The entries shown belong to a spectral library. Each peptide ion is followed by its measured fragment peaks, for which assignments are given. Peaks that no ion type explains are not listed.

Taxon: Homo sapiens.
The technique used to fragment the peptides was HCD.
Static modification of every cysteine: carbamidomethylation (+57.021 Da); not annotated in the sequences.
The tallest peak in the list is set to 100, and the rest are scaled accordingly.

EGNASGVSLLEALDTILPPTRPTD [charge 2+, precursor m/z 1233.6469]
183.149 6 int LP-CO
185.127 4 int AL
201.124 4 int SL
211.144 6 int LP
243.134 4 int LE
283.103 8 b3-H2O
301.113 4 b3
354.140 5 b4-H2O
441.166 3 b5-H2O
452.260 7 int PPTR
488.250 3 y4
498.190 4 b6-H2O
597.257 5 b7-H2O
598.248 6 b7-NH3
615.264 4 b7
684.296 4 b8-H2O
686.349 8 y6
765.388 6 y7-H2O
766.373 9 y7-NH3
783.398 100 y7
797.371 3 b9-H2O
798.367 6 b9-NH3
815.378 3 b9
896.483 20 y8
1009.566 5 y9
1059.543 4 b21-NH3++
1110.620 13 y10
1225.641 11 y11
1338.731 8 y12
1409.761 13 y13
1538.805 9 y14
1651.885 9 y15
1851.999 7 y17
P(correct): 0.99

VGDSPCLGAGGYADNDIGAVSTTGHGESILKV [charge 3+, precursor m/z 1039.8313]
129.102 88 a2
136.076 15 Imm-Y
157.097 18 b2
230.077 15 int DN
230.096 18 int PC-CO
242.185 28 int LK
246.181 71 y2
258.091 53 int PC
272.124 18 b3
341.146 13 b4-H2O
345.104 20 int DND
345.123 19 int SPC
359.156 26 b4
359.266 21 y3
371.175 35 int PCL
416.141 27 int ADND
499.236 12 int PCLGA
616.240 13 b6
701.334 16 a7
729.321 26 b7
745.444 36 y7
857.380 27 b9
882.512 15 y8
939.525 31 y9
983.493 18 y20-H2O++
1134.500 19 b12
1141.635 20 y11
1205.541 16 b13
1210.630 22 y12-H2O
1228.651 100 y12
1327.713 30 y13
1398.778 16 y14
1437.790 12 y15-H2O
1455.777 84 y15
1549.620 25 b16
1568.881 16 y16
1569.893 19 y16 13C
P(correct): 0.99